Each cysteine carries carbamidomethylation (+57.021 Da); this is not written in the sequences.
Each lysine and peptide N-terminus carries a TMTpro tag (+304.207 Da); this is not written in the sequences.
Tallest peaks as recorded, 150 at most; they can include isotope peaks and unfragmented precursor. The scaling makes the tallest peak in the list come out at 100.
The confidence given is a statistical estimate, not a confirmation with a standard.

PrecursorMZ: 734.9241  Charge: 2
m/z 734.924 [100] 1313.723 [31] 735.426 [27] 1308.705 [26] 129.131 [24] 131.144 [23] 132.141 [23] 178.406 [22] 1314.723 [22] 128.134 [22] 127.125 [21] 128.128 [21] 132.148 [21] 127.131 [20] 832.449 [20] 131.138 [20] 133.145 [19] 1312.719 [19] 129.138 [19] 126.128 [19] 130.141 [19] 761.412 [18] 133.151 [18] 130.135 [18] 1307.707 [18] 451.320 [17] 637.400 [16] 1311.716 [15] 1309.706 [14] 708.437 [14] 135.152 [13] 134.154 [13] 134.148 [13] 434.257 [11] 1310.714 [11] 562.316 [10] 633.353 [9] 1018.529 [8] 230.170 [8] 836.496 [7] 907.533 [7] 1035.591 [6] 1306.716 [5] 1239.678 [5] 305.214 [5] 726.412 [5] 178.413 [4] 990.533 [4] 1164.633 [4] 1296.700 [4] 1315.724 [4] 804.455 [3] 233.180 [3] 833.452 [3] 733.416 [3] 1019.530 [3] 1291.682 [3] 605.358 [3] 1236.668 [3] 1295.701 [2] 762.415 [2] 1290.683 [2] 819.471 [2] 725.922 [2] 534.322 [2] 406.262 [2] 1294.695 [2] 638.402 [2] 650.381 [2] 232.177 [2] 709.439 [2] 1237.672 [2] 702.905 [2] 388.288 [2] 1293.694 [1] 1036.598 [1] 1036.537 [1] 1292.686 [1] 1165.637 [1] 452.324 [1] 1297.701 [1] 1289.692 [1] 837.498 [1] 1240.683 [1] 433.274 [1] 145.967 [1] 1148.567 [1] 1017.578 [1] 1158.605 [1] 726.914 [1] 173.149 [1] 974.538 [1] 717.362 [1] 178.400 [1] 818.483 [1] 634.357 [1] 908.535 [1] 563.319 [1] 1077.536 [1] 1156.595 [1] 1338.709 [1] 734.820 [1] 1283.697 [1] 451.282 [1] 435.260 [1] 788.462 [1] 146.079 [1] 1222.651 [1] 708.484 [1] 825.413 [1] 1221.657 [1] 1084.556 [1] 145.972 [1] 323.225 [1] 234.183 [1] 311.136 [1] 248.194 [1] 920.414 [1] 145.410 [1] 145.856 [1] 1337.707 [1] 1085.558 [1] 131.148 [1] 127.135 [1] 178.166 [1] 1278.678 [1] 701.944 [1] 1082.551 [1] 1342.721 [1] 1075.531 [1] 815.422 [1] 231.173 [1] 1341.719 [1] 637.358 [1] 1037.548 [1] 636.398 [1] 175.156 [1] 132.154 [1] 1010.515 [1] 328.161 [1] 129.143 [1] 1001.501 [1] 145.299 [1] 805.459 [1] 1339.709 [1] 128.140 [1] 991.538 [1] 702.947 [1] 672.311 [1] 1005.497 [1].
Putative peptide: EQAQAWK (99%)
Calculated monoisotopic mass: 1467.8331 Da; Precursor error: +0.4 ppm; Share of listed intensity explained: 71%; Protein: HAUS augmin-like complex subunit 4 (HAUS4, Q9H6D7); Organism: Homo sapiens; Neutral mass: 1467.834 Da; Residues the ladder does not order: none
Fragment ions:
126.128  reporter ion
127.125  reporter ion
127.131  reporter ion
127.135  reporter ion
128.128  reporter ion
128.134  reporter ion
128.140  reporter ion
129.131  reporter ion
129.138  reporter ion
129.143  reporter ion
130.135  reporter ion
130.141  reporter ion
131.138  reporter ion
131.144  reporter ion
131.148  reporter ion
132.141  reporter ion
132.148  reporter ion
132.154  reporter ion
133.145  reporter ion
133.151  reporter ion
134.148  reporter ion
134.154  reporter ion
135.152  reporter ion
305.214  cleaved tag
328.161  QAQ internal
406.262  a_1
434.257  b_1
435.260  b_1 iso1
451.320  y_1
452.324  y_1 iso1
534.322  a_2
562.316  b_2
563.319  b_2 iso1
605.358  a_3
633.353  b_3
634.357  b_3 iso1
637.400  y_2
638.402  y_2 iso1
708.437  y_3
709.439  y_3 iso1
725.922  parent-H2O(2+)
726.412  parent-NH3(2+)
726.914  parent-NH3(2+) iso1
733.416  a_4
734.924  parent(2+)
735.426  parent(2+) iso1
761.412  b_4
762.415  b_4 iso1
804.455  a_5
805.459  a_5 iso1
815.422  b_5-NH3
818.483  y_4-H2O
819.471  y_4-NH3
832.449  b_5
833.452  b_5 iso1
836.496  y_4
837.498  y_4 iso1
907.533  y_5
908.535  y_5 iso1
990.533  a_6
991.538  a_6 iso1
1001.501  b_6-NH3
1018.529  b_6
1019.530  b_6 iso1
1035.591  y_6
1036.598  y_6 iso1

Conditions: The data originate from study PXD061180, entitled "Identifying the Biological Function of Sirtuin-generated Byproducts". The sample derives from Homo sapiens. Experimental condition: strain: HCT116; material: cell lysate; extract: soluble fraction after 48-58 °C heat gradient; multiplexed treatments: water control, O-acetyl-ADP-ribose, ADP-ribose, nicotinamide, NAD, AMP (1 mM each). The proteins underwent trypsin digestion. The instrument in this experiment was Orbitrap Fusion Lumos; ions were fragmented by HCD.